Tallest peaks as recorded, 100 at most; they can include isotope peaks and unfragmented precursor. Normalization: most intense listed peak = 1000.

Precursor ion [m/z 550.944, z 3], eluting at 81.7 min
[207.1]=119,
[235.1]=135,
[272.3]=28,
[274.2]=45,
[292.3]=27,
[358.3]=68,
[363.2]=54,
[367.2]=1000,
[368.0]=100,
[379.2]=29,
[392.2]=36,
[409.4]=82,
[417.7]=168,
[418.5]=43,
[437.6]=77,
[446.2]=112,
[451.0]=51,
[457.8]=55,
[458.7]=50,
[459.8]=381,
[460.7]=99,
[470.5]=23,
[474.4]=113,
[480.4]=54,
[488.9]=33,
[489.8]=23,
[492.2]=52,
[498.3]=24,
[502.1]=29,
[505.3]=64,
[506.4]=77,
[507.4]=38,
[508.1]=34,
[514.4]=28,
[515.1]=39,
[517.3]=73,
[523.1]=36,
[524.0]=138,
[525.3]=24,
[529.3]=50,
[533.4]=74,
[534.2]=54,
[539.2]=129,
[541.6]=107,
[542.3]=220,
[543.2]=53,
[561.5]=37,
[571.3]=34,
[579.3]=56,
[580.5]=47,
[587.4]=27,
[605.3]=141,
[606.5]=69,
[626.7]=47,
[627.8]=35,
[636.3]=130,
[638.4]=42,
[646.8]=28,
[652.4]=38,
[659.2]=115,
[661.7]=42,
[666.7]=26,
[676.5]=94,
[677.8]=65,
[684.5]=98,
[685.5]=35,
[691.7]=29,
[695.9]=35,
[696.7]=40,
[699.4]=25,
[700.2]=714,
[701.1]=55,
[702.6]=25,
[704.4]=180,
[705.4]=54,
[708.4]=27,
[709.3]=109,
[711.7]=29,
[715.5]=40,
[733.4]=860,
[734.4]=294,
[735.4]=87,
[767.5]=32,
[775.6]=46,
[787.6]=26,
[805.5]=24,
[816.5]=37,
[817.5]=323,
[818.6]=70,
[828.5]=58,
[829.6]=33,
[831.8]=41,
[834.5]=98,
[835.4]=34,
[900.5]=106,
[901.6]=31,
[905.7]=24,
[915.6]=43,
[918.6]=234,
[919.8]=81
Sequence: AYGAELVLTPGSEGMR (0.99)
Bond coverage: 7 of 15; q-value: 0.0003; From protein: Cysteine synthase (HNR31_003544, A0A7W0BZF2); Residues: 109-124; Taxon: Thermaerobacillus caldiproteolyticus; Observed mass: 1649.810 Da; Order not fixed by the main ion series: A1-Y2, G3-L6, S12-R16
Fragment annotation: y5 (579.3), y6 (636.3), y7 (733.4), y7²⁺ (367.2), y8 (834.5), y8²⁺ (417.7), y9²⁺ (474.4), y10²⁺ (524.0), y14²⁺ (709.3), b2 (235.1), b6 (605.3), b7 (704.4), b8 (817.5), b9 (918.6), b9²⁺ (459.8), b3-H2O (274.2), b6-H2O (587.4), b9-H2O (900.5), a2 (207.1), b6 13C (606.5), b7 13C (705.4), y7 13C (734.4), b8 13C (818.6), y8 13C (835.4), b9-H2O 13C (901.6)

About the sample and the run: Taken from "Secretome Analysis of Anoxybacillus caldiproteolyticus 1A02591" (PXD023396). The origin of the sample is Thermaerobacillus caldiproteolyticus. Sample details: strain: 1A02591; material: culture supernatant (secretome); medium: casein medium (0.3% casein, 0.2% yeast extract, artificial seawater, pH 7.5); time: 12 h growth at 55°C; extract: TCA/acetone precipitated proteins, trypsin digest; genome: JAEILW000000000. Digestion protease: trypsin. The instrument was LTQ Orbitrap Elite, and the fragmentation method was CID. Fragment m/z values are accurate only to about 0.5.